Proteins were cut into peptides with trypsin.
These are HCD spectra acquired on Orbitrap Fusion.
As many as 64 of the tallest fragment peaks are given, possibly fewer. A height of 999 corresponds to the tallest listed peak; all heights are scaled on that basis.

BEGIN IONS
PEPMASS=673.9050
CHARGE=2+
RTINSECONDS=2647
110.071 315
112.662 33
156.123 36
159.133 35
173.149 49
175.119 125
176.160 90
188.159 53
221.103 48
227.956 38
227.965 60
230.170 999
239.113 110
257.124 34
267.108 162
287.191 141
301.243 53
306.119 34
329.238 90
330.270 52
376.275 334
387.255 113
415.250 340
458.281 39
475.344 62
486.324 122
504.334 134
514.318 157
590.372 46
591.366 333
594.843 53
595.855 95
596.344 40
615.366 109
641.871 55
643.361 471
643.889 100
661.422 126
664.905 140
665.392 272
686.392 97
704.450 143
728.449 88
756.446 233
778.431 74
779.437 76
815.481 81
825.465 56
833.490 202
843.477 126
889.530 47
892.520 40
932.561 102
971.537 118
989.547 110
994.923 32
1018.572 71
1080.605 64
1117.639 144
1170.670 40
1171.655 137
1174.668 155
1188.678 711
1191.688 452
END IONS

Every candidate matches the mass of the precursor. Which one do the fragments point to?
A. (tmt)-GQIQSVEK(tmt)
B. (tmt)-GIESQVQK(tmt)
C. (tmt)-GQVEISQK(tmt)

Best fit: C
Looking at matched b and y ions, we get 5 for A, 5 for B and 13 for C.

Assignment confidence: 0.99
Fragment ions: 376.275 y1, 504.334 y2, 591.366 y3, 704.450 y4, 833.490 y5, 932.561 y6, 287.191 b1, 415.250 b2, 514.318 b3, 643.361 b4, 756.446 b5, 843.477 b6, 971.537 b7, 815.481 y5-H2O, 825.465 b6-H2O, 387.255 a2, 486.324 a3, 615.366 a4, 728.449 a5, 664.905 parent-H2O²⁺, 665.392 parent-NH3²⁺, 230.170 intact tag